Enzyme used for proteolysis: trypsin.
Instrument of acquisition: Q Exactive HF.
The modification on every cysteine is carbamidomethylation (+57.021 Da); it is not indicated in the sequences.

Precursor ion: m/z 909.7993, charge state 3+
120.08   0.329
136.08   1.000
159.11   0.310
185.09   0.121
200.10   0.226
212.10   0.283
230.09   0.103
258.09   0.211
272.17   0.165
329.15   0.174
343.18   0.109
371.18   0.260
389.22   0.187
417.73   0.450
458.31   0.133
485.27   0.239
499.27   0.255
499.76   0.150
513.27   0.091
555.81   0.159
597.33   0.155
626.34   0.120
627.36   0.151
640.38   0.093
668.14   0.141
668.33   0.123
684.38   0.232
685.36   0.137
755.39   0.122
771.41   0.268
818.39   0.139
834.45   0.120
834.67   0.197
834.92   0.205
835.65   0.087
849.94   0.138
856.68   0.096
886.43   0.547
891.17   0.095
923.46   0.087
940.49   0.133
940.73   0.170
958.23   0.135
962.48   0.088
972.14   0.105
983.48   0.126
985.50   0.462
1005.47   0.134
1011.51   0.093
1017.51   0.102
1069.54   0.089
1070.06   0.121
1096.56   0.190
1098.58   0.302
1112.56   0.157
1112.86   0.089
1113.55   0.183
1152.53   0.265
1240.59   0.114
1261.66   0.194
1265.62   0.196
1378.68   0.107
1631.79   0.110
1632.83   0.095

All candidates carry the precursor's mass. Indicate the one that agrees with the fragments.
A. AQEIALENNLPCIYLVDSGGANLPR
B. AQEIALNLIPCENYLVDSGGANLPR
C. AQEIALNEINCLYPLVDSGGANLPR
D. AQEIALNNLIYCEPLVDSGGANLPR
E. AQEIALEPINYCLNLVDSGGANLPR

A

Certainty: almost certain, 99%
Matched peaks: 136.08 = immonium Y, 200.10 = b2, 272.17 = y2, 329.15 = b3, 371.18 = int(LPC), 485.27 = a5, 513.27 = b5, 626.34 = b6, 627.36 = y6, 684.38 = y7, 755.39 = b7, 771.41 = y8, 886.43 = y9, 983.48 = b9, 985.50 = y10, 1096.56 = b10, 1098.58 = y11, 1261.66 = y12, 1631.79 = y15